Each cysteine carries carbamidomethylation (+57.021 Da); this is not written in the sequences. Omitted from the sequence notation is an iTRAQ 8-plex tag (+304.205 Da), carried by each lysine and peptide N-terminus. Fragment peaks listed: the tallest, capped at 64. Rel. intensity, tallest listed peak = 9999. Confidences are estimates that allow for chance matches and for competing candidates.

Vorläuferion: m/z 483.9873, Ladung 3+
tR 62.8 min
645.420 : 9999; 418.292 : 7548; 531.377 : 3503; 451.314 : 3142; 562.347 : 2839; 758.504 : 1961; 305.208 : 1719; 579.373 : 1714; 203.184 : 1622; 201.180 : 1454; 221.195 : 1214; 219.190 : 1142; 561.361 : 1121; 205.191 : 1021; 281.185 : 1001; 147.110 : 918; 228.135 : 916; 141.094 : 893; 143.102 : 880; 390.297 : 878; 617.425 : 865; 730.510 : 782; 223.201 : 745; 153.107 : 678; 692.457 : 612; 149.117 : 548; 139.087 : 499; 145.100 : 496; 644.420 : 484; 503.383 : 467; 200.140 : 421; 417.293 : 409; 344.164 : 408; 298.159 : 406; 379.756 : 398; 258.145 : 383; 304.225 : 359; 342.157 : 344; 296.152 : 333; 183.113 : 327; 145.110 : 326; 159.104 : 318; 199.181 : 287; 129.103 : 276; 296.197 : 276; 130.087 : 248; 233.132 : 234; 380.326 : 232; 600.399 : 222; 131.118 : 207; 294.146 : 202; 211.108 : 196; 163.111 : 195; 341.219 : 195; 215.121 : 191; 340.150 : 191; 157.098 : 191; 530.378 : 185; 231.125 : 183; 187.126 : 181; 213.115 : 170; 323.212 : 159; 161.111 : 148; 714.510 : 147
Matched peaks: b3 645.420, b1 418.292, b2 531.377, y1 451.314, y2-NH3 562.347, b4 758.504, intact tag 305.208, y2 579.373, y2-H2O 561.361, int(LN) 228.135, a1 390.297, a3 617.425, a4 730.510, y3 692.457, a2 503.383, int(LN-CO) 200.140
Candidate peptides: {"LLNLLQK": "confident"}
Modified residues: only the fixed ones
Molecular formula: C53[13C]14H120N16[15N]2O16
Calculated mass: 1448.9540 Da
Bond coverage: 6 of 6
Neutral mass: 1448.940 Da
Order taken from the database: none

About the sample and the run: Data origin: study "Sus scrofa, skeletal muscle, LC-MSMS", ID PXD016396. The sample was taken from Sus scrofa domesticus. Sample conditions: run type: fraction series; strain: Duroc x Landrace x Large White crossbred; material: longissimus dorsi skeletal muscle; multiplexed diets: control (1.31% lysine), lysine deficiency (0.83% lysine), lysine rescue, pooled reference; fraction: 14. Enzyme: trypsin. Note that the data were acquired on Orbitrap Fusion with HCD fragmentation.